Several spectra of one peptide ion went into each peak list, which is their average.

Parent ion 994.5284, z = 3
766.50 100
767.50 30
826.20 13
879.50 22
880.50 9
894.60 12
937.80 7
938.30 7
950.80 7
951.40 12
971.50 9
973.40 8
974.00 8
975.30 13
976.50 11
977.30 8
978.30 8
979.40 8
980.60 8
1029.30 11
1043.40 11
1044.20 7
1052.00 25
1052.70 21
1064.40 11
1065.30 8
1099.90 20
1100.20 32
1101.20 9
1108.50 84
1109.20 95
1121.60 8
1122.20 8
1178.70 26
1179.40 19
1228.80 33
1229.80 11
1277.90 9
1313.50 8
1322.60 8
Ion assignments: y6 = 766.50 | y7 = 879.50 | y14(2+) = 826.20 | y15(2+) = 894.60 | y16(2+) = 951.40 | y18(2+) = 1029.30 | y23(2+) = 1277.90 | y24(2+) = 1313.50 | y25(3+) = 938.30 | b20(2+) = 1052.00 | b21(2+) = 1108.50 | y9 or y20(2+) = 1121.60 | y10 or y21(2+) = 1178.70 | y6 M+1 = 767.50 | y7 M+1 = 880.50
Candidate peptides:
* GLWAVVNNAGVLHFPIDGELIPMTVYR (90%)
Mods: none
Calculated monoisotopic mass: 2980.5633 Da
Intensity explained: 49%
From protein: Estradiol 17-beta-dehydrogenase 2 (Hsd17b2, Q62730)
Protein positions: 161-187

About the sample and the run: Sample origin: Rattus norvegicus. Fragmentation technique: CID. Expect fragment mass errors of up to 0.5 m/z.